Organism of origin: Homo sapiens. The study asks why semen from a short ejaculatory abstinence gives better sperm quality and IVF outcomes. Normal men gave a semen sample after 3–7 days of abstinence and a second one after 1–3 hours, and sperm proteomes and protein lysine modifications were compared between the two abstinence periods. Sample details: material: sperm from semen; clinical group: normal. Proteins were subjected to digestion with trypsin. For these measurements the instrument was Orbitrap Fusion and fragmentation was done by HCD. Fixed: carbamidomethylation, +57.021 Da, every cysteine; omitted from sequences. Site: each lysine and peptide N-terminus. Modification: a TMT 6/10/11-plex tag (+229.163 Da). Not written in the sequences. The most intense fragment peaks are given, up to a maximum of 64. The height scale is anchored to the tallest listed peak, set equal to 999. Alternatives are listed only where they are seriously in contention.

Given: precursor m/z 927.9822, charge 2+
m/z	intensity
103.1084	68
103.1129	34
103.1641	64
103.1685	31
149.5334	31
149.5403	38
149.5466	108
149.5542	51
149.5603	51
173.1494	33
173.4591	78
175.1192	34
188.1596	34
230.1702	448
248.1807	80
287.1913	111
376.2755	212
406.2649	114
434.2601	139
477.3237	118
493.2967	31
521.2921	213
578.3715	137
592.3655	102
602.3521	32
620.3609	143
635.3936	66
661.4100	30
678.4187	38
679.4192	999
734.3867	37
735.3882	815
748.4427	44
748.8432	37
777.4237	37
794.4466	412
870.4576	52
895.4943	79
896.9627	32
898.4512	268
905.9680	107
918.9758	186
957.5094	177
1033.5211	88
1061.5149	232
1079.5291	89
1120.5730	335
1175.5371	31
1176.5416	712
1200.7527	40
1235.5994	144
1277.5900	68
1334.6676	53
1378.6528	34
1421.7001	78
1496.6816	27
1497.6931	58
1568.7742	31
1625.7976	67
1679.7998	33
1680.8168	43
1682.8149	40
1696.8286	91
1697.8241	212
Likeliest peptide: GFSVDYYN[Deamidated]TTTK, 99%
PTMs: deamidation on N8; Formula: C79[13C]8H129N15[15N]2O27; Monoisotopic mass: 1853.9453 Da; Precursor mass error: +2.5 ppm; Matched intensity: 77%; Cleavages seen: 11 of 11; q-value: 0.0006; Species: Homo sapiens
What each peak is:
103.1084	68	?
103.1129	34	?
103.1641	64	?
103.1685	31	?
149.5334	31	?
149.5403	38	?
149.5466	108	?
149.5542	51	?
149.5603	51	?
173.1494	33	?
173.4591	78	?
175.1192	34	?
188.1596	34	?
230.1702	448	intact tag
248.1807	80	?
287.1913	111	b1
376.2755	212	y1
406.2649	114	a2
434.2601	139	b2
477.3237	118	y2
493.2967	31	a3
521.2921	213	b3
578.3715	137	y3
592.3655	102	a4
602.3521	32	b4-H2O
620.3609	143	b4
635.3936	66	?
661.4100	30	y4-H2O
678.4187	38	?
679.4192	999	y4
734.3867	37	?
735.3882	815	b5
748.4427	44	?
748.8432	37	?
777.4237	37	y5-NH3
794.4466	412	y5
870.4576	52	a6
895.4943	79	?
896.9627	32	?
898.4512	268	b6
905.9680	107	?
918.9758	186	prec-H2O(2+)
957.5094	177	y6
1033.5211	88	a7
1061.5149	232	b7
1079.5291	89	?
1120.5730	335	y7
1175.5371	31	?
1176.5416	712	b8
1200.7527	40	?
1235.5994	144	y8
1277.5900	68	b9
1334.6676	53	y9
1378.6528	34	?
1421.7001	78	y10
1496.6816	27	?
1497.6931	58	?
1568.7742	31	y11
1625.7976	67	?
1679.7998	33	?
1680.8168	43	?
1682.8149	40	?
1696.8286	91	?
1697.8241	212	?